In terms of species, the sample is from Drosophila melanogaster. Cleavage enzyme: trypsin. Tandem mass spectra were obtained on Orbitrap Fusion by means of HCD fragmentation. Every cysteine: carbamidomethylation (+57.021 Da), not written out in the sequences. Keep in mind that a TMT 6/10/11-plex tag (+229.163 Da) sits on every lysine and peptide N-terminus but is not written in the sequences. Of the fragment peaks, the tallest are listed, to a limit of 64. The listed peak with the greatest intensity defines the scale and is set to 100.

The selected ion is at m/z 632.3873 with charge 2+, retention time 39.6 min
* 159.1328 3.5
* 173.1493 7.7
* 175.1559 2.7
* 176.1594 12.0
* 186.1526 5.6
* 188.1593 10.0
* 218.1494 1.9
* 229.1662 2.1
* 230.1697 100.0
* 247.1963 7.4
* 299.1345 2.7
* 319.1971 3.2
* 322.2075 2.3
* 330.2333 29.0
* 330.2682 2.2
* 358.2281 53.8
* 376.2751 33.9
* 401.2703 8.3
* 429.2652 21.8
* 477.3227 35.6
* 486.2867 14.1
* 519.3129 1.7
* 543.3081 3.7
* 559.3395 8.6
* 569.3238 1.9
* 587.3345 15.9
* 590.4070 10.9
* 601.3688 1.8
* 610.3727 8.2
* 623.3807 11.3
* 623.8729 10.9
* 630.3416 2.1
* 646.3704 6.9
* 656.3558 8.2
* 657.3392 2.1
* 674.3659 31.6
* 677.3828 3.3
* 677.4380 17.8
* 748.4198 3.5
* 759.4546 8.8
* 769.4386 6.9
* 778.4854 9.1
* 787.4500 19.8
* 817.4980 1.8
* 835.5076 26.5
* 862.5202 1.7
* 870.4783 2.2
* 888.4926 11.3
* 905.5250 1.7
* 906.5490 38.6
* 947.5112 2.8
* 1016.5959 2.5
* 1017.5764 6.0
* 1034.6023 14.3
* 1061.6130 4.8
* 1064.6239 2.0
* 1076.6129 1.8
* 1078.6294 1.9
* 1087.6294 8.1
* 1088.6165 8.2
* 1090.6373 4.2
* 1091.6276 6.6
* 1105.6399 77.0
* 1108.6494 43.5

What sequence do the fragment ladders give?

The precursor ion (m/z 632.3873, charge 2+) has a neutral mass of 1262.760 Da.

Reading from the C-terminal end, the y series starts at water plus a proton (19.018):
y1 376.2751: +357.2573 = K(+229.16)
y2 477.3227: +101.0476 = T
y3 590.4070: +113.0843 = L/I
y4 677.4380: +87.0310 = S
y5 778.4854: +101.0474 = T
y6 835.5076: +57.0222 = G
y7 906.5490: +71.0414 = A
Whole peptide (MH+) minus the last y ion: 357.22 = Q with the terminal +229.16

b ladder (N-terminus first), start = proton (1.007):
b1 358.2281: +357.2208 = Q with the terminal +229.16
b2 429.2652: +71.0371 = A
b3 486.2867: +57.0215 = G
b4 587.3345: +101.0478 = T
b5 674.3659: +87.0314 = S
b6 787.4500: +113.0841 = L/I
b7 888.4926: +101.0426 = T
Last b ion to whole peptide (MH+, less water): 357.26 = K(+229.16)

It matches QAGTSITK, which is 1262.760 Da by calculation. Note that the steps do not separate L from I.

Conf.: 0.99
Interpreted peaks: cleaved tag 230.1697, a1 330.2333, b1 358.2281, y1 376.2751, a2 401.2703, b2 429.2652, y2 477.3227, b3 486.2867, a4 559.3395, b4-18 569.3238, b4 587.3345, y3 590.4070, precursor-18^2 623.3807, precursor-17^2 623.8729, a5 646.3704, b5-18 656.3558, b5-17 657.3392, b5 674.3659, y4 677.4380, a6 759.4546, b6-18 769.4386, y5 778.4854, b6 787.4500, y6-18 817.4980, y6 835.5076, b7 888.4926, y7 906.5490